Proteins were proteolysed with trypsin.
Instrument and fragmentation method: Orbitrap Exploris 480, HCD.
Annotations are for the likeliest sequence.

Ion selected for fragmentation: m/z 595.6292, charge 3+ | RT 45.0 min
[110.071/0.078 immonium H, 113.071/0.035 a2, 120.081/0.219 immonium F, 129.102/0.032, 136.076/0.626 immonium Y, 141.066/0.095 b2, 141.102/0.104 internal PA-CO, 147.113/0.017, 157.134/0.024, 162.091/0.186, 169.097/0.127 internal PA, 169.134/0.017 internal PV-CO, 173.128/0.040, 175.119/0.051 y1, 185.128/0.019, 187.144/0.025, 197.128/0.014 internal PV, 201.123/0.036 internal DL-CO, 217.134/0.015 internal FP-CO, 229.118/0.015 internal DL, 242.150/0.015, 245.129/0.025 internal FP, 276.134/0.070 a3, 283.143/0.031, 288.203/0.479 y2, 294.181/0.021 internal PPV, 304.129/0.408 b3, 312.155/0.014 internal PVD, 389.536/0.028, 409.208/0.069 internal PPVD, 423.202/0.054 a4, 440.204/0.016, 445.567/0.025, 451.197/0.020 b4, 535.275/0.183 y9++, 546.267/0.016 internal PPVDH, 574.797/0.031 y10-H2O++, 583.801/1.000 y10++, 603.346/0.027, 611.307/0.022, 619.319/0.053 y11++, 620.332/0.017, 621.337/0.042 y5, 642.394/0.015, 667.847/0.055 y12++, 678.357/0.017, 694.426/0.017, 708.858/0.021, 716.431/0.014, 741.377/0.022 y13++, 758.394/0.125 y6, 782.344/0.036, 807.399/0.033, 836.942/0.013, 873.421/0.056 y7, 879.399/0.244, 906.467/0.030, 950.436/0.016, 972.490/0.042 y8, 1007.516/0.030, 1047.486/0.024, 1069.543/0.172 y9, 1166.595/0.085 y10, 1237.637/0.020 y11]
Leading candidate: (+26)-GGYFPAPPVDHFADLR
How sure: 85%
Lower-ranked matches: another sequence or form 15%
Theoretical neutral mass: 1783.8682 Da | Error: -1.4 ppm | Share of listed intensity explained: 81% | Bonds covered: 12 of 15 | Protein's organism: Streptomyces albidoflavus | Measured neutral mass: 1783.866 Da